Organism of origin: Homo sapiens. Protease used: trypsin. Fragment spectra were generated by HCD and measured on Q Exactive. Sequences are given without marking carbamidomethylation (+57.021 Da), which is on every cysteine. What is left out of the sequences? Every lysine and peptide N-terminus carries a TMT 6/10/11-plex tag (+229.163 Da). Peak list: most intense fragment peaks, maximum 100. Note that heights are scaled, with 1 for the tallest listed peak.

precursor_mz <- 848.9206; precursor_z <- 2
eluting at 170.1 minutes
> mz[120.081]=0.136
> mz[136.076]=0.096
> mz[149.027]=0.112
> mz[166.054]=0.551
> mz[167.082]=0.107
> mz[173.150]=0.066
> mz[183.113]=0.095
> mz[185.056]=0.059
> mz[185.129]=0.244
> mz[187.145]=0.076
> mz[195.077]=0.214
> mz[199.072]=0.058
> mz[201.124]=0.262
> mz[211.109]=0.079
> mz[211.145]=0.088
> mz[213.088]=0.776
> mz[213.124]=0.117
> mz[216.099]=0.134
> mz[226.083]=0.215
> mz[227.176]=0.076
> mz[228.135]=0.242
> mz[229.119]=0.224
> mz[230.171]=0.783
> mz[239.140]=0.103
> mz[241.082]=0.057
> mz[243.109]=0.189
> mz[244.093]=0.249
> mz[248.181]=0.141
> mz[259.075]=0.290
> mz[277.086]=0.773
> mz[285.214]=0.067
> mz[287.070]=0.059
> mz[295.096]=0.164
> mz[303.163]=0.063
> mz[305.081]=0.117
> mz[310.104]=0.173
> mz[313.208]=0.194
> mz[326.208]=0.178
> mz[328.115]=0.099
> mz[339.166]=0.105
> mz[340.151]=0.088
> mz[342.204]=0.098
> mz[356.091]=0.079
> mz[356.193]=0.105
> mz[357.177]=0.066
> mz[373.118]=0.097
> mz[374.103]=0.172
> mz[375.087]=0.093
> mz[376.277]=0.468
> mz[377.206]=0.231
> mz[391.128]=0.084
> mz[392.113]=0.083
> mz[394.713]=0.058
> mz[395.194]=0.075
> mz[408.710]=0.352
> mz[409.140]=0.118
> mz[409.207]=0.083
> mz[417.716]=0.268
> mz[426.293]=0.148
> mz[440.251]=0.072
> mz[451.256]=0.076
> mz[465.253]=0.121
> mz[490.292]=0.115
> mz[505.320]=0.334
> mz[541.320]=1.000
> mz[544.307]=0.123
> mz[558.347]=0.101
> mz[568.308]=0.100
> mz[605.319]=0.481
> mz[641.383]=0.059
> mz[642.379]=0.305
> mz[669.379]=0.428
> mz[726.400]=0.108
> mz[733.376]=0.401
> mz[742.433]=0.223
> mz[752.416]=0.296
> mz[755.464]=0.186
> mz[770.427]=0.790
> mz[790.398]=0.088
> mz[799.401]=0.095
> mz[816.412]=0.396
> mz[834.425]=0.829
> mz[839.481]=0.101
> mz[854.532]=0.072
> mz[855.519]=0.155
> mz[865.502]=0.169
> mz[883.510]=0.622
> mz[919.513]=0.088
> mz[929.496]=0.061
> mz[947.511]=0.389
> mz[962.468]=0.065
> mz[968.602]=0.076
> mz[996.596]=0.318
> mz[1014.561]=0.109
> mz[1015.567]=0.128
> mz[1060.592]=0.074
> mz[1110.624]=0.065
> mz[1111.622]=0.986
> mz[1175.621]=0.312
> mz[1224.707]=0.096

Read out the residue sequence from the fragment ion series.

The neutral mass calculated from the precursor m/z 848.9206 and charge 2+ is 1695.827 Da.

Take water plus a proton (19.018) as the start and read the y series from the C-terminus:
y1 166.054: +147.036 = M(+15.99)
y2 295.096: +129.042 = E
y3 409.140: +114.044 = N
Gap from the last y ion to MH+: 1287.69 = an unassigned stretch

b ladder, read from the N-terminal end, beginning with a proton (1.007):
b1 377.206: +376.199 = M(+15.99) with the terminal +229.16
b2 490.292: +113.086 = L/I
b3 605.319: +115.027 = D
b4 733.376: +128.057 = Q
b5 834.425: +101.049 = T
b6 947.511: +113.086 = L/I
b7 1060.592: +113.081 = L/I
b8 1175.621: +115.029 = D

From b 1175.621, y 409.140 and the neutral mass: 113.08 = L/I

M[Oxidation]LDQTLLDLNEM[Oxidation], calculated mass 1695.826 Da, is the peptide that was matched. Note that the steps do not separate L from I.

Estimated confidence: secure
Assigned peaks: 166.054 = y1, 230.171 = tag ion, 277.086 = y2-H2O, 295.096 = y2, 342.204 = int(LLD), 357.177 = int(LDQ), 377.206 = b1, 391.128 = y3-H2O, 392.113 = y3-NH3, 409.140 = y3, 426.293 = b2-CH4SO, 490.292 = b2, 541.320 = b3-CH4SO, 605.319 = b3, 669.379 = b4-CH4SO, 733.376 = b4, 770.427 = b5-CH4SO, 816.412 = b5-H2O, 834.425 = b5, 883.510 = b6-CH4SO, 919.513 = a6, 929.496 = b6-H2O, 947.511 = b6, 996.596 = b7-CH4SO, 1060.592 = b7, 1111.622 = b8-CH4SO, 1175.621 = b8, 1224.707 = b9-CH4SO